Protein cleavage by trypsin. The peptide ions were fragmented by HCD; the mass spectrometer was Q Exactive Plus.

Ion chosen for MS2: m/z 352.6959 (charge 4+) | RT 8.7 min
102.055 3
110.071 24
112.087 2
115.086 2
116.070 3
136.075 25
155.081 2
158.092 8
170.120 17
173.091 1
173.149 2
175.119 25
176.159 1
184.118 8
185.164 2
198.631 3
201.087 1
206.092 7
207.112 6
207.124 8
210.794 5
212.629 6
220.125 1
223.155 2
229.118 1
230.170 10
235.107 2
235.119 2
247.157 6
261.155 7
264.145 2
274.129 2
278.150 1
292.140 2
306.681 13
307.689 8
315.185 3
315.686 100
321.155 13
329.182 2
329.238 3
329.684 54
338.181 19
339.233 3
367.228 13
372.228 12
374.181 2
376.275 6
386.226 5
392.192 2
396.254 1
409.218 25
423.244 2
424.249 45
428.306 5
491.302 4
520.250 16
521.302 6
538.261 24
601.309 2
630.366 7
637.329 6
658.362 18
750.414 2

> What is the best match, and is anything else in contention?
[+229.1629]-HGPHIVEAYR, probability 0.99

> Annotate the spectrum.
175.119 → y1
338.181 → y2
409.218 → y3
538.261 → y4
637.329 → y5
750.414 → y6
367.228 → b1
184.118 → b1²⁺
424.249 → b2
212.629 → b2²⁺
521.302 → b3
261.155 → b3²⁺
658.362 → b4
329.684 → b4²⁺
220.125 → b4³⁺
386.226 → b5²⁺
158.092 → y1-NH3
321.155 → y2-NH3
392.192 → y3-NH3
520.250 → y4-H2O
339.233 → a1
396.254 → a2
630.366 → a4
155.081 → int GP
173.091 → int EA-CO
201.087 → int EA
207.112 → int AY-CO
207.124 → int PH-CO
229.118 → int VE
235.107 → int AY
235.119 → int PH
292.140 → int GPH
102.055 → Imm-E
110.071 → Imm-H
112.087 → Imm-R-NH3
136.075 → Imm-Y
230.170 → whole tag

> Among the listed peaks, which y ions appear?
y1, y2, y3, y4, y5 and y6.